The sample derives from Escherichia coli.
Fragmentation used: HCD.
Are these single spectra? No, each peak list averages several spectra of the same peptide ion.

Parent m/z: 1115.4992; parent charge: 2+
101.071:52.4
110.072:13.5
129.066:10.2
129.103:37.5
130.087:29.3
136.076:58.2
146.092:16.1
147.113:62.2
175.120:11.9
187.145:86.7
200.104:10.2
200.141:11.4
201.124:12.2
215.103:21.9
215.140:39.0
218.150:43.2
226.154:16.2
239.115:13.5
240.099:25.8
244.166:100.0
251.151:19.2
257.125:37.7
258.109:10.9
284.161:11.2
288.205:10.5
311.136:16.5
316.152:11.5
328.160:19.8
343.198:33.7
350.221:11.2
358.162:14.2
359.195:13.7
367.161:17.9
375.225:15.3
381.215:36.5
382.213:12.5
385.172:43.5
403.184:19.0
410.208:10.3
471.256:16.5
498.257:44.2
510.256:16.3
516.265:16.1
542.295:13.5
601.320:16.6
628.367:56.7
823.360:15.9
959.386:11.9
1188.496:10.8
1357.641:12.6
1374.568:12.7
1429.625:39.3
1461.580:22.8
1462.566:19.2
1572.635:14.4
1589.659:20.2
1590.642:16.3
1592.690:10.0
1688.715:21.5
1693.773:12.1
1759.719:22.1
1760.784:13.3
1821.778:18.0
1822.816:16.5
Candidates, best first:
1) TLQQAVQSGEYSDYQEYAK + a sodium ion in place of a proton (+21.982 Da) (site open)	99%
Protein match: Glutamate synthase [NADPH] large chain (gltB, P09831)
Taxon: Escherichia coli
Interpreted peaks: 101.071 (Q immonium); 129.103 (y(1)-H2O); 130.087 (y(1)-NH3); 136.076 (Y immonium); 147.113 (y(1)); 187.145 (a(2)); 200.104 (internal QA); 200.141 (y(2)-H2O); 201.124 (y(2)-NH3); 215.140 (b(2)); 218.150 (y(2)); 240.099 (internal QE-H2O); 257.125 (internal QQ); 258.109 (internal QE); 328.160 (internal QQA); 343.198 (b(3)); 381.215 (y(3)); 382.213 (y(3) M+1); 471.256 (b(4)); 510.256 (y(4)); 542.295 (b(5)); 1188.496 (y(9)); 1429.625 (b(13)); 1461.580 (y(12)); 1462.566 (y(12) M+1); 1589.659 (y(13)); 1590.642 (y(13) M+1); 1592.690 (b(14)); 1688.715 (y(14))